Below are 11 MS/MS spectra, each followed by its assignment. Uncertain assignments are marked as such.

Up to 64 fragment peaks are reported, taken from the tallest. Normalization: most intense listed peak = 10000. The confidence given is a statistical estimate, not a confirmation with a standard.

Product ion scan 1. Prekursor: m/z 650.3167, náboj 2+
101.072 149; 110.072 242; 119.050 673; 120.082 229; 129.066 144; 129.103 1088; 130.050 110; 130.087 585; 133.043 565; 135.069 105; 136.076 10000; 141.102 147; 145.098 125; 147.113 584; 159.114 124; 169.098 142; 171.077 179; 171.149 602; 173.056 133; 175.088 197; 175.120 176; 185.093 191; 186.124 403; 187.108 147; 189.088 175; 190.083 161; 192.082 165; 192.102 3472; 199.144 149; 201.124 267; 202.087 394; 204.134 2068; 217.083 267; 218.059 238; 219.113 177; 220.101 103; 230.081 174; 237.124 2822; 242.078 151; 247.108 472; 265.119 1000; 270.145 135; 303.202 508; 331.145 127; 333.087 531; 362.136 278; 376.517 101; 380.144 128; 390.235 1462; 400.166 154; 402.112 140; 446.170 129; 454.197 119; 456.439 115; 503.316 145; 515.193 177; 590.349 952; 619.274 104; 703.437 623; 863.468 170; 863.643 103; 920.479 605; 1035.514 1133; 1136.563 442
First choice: YTN[+0.9840]GC[+57.0215]LSISVGK 99%
Elemental formula: C55H90N14O20S | Taxon: Cupriavidus necator | Precursor neutral mass: 1298.619 Da
Assigned peaks: y1-H2O 129.103 | y1-NH3 130.087 | imm(C(cam)) 133.043 | imm(Y) 136.076 | y1 147.113 | internal N[+0.9840]G 173.056 | y2-H2O 186.124 | y2-NH3 187.108 | internal TN[+0.9840]-CO 189.088 | internal LS 201.124 | y2 204.134 | internal TN[+0.9840] 217.083 | internal GC[+57.0215] 218.059 | a2 237.124 | b2-H2O 247.108 | b2 265.119 | y3 303.202 | internal GC[+57.0215]L 331.145 | internal N[+0.9840]GC[+57.0215] 333.087 | b3-H2O 362.136 | b3 380.144 | y4 390.235 | internal N[+0.9840]GC[+57.0215]L 446.170 | y5 503.316 | y6 590.349 | y7 703.437 | y8 863.468 | y9 920.479 | y10 1035.514 | y11 1136.563

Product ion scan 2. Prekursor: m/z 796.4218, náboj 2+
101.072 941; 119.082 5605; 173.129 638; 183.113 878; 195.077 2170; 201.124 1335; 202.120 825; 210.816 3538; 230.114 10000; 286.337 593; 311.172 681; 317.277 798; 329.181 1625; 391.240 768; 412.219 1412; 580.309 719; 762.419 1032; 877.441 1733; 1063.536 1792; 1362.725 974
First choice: TQVTVSVN[+0.9840]GSVQMLK 90%
Elemental formula: C67H118N18O24S | Taxon: Cupriavidus necator | Precursor neutral mass: 1590.829 Da
Assigned peaks: imm(Q) 101.072 | internal VT-CO 173.129 | internal VT-H2O 183.113 | internal VT 201.124 | a2 202.120 | b2 230.114 | b3-H2O 311.172 | b3 329.181 | y3 391.240 | b4-H2O 412.219 | y7 762.419 | y8 877.441 | y10 1063.536 | y13 1362.725

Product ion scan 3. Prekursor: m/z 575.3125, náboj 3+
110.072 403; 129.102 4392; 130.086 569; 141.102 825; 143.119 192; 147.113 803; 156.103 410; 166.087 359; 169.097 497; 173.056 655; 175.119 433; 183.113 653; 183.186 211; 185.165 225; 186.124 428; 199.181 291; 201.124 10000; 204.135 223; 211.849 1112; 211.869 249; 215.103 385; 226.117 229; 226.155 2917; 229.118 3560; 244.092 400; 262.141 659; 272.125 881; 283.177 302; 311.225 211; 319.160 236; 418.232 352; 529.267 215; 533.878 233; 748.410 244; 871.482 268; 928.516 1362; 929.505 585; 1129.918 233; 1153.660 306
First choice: DLVDGAPKPVK[+57.0215]EGVDK 30%
Precursor neutral mass: 1722.916 Da
Assigned peaks: y1-H2O 129.102 | y1-NH3 130.086 | internal AP-CO 141.102 | y1 147.113 | internal AP 169.097 | internal DG 173.056 | a2 201.124 | internal VD 215.103 | internal GAP 226.117 | internal PK 226.155 | b2 229.118 | internal DGA 244.092 | y2 262.141 | internal VDG 272.125 | y4 418.232 | y5-H2O 529.267 | y14²⁺ 748.410 | y8 928.516 | y10 1153.660

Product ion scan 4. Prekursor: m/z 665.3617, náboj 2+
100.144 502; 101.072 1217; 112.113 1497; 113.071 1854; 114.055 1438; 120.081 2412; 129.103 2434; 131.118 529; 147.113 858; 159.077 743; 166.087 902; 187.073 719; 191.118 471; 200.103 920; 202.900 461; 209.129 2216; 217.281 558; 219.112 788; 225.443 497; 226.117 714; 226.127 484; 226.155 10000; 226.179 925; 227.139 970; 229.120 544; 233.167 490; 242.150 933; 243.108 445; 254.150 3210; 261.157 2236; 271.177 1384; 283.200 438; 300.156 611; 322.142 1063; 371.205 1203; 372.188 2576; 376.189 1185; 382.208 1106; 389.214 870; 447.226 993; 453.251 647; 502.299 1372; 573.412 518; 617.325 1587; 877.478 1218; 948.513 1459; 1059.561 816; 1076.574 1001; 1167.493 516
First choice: [+26.0157]-NIQAFIDIQNK 90%
Taxon: Cupriavidus necator | Precursor neutral mass: 1328.709 Da
Assigned peaks: imm(Q) 101.072 | a1 113.071 | imm(F) 120.081 | y1-H2O 129.103 | y1 147.113 | internal AF-CO 191.118 | internal QA 200.103 | internal AF 219.112 | a2 226.155 | internal ID 229.120 | internal IQ 242.150 | internal QN 243.108 | b2 254.150 | y2 261.157 | y3-H2O 371.205 | y3-NH3 372.188 | internal FID 376.189 | b3 382.208 | y3 389.214 | internal AFID 447.226 | b4 453.251 | y4 502.299 | y5 617.325 | y7 877.478 | y8 948.513 | y9 1076.574

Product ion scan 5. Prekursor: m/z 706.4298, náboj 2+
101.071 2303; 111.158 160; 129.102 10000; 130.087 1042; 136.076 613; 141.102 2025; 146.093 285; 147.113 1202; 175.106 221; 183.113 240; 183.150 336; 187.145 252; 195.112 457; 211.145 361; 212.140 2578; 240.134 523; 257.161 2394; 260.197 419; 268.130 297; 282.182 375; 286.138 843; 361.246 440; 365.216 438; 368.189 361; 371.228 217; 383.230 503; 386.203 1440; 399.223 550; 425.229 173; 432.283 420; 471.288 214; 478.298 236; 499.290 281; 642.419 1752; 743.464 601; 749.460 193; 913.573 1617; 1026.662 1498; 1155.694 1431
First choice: [+57.0215]-AKELGLTPLATIK 65%; alternatively AK[+57.0215]ELGLTPLATIK 10%
These differ only in where the modification sits.
Precursor neutral mass: 1410.845 Da
Assigned peaks for the leading candidate: a1 101.071 | y1-H2O 129.102 | y1-NH3 130.087 | y1 147.113 | internal PL-CO 183.150 | internal PL 211.145 | b2-NH3 240.134 | b2 257.161 | y2 260.197 | internal PLA 282.182 | y3 361.246 | b3-H2O 368.189 | internal KEL 371.228 | internal TPLA 383.230 | b3 386.203 | y4 432.283 | b4 499.290 | y6 642.419 | y7 743.464 | y9 913.573 | y10 1026.662 | y11 1155.694

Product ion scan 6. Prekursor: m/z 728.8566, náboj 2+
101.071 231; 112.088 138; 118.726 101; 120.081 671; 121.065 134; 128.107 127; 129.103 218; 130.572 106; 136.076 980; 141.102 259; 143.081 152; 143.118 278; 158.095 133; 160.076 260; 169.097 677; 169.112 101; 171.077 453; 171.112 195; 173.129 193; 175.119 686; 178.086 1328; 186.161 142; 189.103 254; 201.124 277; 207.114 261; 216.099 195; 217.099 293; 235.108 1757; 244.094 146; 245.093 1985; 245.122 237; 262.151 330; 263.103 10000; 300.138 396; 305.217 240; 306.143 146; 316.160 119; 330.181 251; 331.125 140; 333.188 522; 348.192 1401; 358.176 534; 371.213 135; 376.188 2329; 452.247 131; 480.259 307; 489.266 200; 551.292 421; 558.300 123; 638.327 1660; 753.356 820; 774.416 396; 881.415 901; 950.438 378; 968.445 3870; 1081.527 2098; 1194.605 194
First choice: [+42.0106]-YGILSQDSAFASR 85%
Elemental formula: C64H97N17O22 | Taxon: Cupriavidus necator | Precursor neutral mass: 1455.699 Da
Assigned peaks: imm(Q) 101.071 | imm(R-NH3) 112.088 | imm(F) 120.081 | imm(Y) 136.076 | internal GI-CO 143.118 | y1-NH3 158.095 | internal GI 171.112 | internal LS-CO 173.129 | y1 175.119 | a1 178.086 | internal LS 201.124 | internal SQ 216.099 | a2 235.108 | internal QD 244.094 | b2-H2O 245.093 | y2-NH3 245.122 | y2 262.151 | b2 263.103 | internal SAF 306.143 | y3-NH3 316.160 | internal SQD 331.125 | y3 333.188 | a3 348.192 | b3-H2O 358.176 | b3 376.188 | y4 480.259 | b4 489.266 | y5 551.292 | b5-H2O 558.300 | y6 638.327 | y7 753.356 | y8 881.415 | y9-H2O 950.438 | y9 968.445 | y10 1081.527 | y11 1194.605

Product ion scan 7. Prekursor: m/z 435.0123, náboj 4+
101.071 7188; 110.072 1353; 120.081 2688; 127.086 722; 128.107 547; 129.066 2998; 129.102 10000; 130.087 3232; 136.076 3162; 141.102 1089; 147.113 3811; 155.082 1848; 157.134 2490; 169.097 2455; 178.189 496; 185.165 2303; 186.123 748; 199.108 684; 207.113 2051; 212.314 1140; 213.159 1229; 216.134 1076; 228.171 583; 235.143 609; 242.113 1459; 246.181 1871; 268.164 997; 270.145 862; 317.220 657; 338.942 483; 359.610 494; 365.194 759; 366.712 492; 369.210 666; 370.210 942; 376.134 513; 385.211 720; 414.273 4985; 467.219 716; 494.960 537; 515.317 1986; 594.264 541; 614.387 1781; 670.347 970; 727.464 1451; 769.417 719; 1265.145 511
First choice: GAIPGSKN[+0.9840]GKVIVTPAVK 90%
Elemental formula: C78H137N21O23 | Taxon: Cupriavidus necator | Precursor neutral mass: 1736.020 Da
Assigned peaks: a2 101.071 | b2 129.066 | y1-H2O 129.102 | y1-NH3 130.087 | y1 147.113 | y2-H2O 228.171 | internal PGS 242.113 | y2 246.181 | internal IPG 268.164 | internal TPA 270.145 | y3 317.220 | internal PGSK 370.210 | y4 414.273 | y5 515.317 | y6 614.387 | y7 727.464

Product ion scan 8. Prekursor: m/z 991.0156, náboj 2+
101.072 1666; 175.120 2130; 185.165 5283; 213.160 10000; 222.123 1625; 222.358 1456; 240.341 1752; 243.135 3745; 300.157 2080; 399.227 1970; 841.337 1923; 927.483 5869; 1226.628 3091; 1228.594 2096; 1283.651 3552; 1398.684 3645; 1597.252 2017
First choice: LVIEGAN[+0.9840]GPTTPQADDILR 90%
Elemental formula: C85H141N23O31 | Taxon: Cupriavidus necator | Precursor neutral mass: 1980.017 Da
Assigned peaks: imm(Q) 101.072 | y1 175.120 | a2 185.165 | b2 213.160 | internal IE 243.135 | internal IEG 300.157 | y8 927.483 | y11 1226.628 | y12 1283.651 | y13 1398.684

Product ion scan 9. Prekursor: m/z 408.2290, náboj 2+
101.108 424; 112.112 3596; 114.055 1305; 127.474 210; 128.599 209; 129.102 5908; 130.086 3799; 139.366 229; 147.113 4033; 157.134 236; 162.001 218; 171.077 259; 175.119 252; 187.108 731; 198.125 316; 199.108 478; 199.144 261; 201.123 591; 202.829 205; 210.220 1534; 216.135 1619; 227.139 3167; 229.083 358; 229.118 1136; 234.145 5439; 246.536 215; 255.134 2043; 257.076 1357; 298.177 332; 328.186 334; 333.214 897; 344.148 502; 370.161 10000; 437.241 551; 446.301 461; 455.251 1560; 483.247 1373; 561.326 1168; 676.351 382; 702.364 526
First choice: [+26.0157]-LDDLVSK 90%
Taxon: Cupriavidus necator | Precursor neutral mass: 814.443 Da
Assigned peaks: imm(K) 101.108 | a1 112.112 | y1-H2O 129.102 | y1-NH3 130.086 | y1 147.113 | internal VS 187.108 | internal DL-CO 201.123 | y2-H2O 216.135 | a2 227.139 | internal DL 229.118 | y2 234.145 | b2 255.134 | internal DLV 328.186 | y3 333.214 | internal DDL 344.148 | b3 370.161 | y4 446.301 | a4 455.251 | b4 483.247 | y5 561.326 | y6 676.351

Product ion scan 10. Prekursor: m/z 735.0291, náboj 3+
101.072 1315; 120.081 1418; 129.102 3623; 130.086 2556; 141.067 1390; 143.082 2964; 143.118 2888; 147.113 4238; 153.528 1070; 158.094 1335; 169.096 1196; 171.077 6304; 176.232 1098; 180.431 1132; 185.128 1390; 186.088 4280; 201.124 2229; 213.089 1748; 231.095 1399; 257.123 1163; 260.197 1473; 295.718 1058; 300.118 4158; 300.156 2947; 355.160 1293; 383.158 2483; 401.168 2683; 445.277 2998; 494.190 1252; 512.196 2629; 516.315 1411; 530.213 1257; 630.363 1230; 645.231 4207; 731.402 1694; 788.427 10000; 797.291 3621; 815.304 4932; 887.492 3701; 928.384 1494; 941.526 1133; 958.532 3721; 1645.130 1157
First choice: [+26.0157]-SGETEDSTIADIAVGTNAGQIK 90%
Taxon: Cupriavidus necator | Precursor neutral mass: 2202.065 Da
Assigned peaks: imm(Q) 101.072 | y1-H2O 129.102 | y1-NH3 130.086 | a2 143.082 | y1 147.113 | internal NA-CO 158.094 | b2 171.077 | internal IA 185.128 | internal NA 186.088 | internal AGQ 257.123 | y2 260.197 | b3 300.118 | internal IAD 300.156 | b4-H2O 383.158 | b4 401.168 | y4 445.277 | b5-H2O 512.196 | y5 516.315 | b5 530.213 | y6 630.363 | b6 645.231 | y7 731.402 | y8 788.427 | b8-H2O 815.304 | y9 887.492 | b9-H2O 928.384 | y10 958.532

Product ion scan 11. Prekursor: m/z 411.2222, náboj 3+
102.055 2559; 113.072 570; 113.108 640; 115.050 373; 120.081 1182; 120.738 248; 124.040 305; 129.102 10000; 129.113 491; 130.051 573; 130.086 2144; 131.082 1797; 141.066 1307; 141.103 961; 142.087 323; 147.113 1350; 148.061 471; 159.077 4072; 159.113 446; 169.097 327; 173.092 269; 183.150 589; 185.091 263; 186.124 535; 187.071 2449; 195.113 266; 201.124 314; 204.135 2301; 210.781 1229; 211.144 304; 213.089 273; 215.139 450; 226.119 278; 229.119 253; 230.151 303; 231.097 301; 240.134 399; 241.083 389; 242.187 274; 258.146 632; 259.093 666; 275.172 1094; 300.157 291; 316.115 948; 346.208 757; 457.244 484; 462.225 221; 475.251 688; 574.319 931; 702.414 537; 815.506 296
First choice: not identified
Precursor neutral mass: 1230.645 Da

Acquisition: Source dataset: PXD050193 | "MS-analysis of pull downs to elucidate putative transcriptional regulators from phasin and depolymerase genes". The origin of the sample is Cupriavidus necator H16. The protease here was trypsin. Acquisition was done on Q Exactive HF. Peaks come from MaxQuant's processed lists, in which most multiply charged fragments are given as 1+.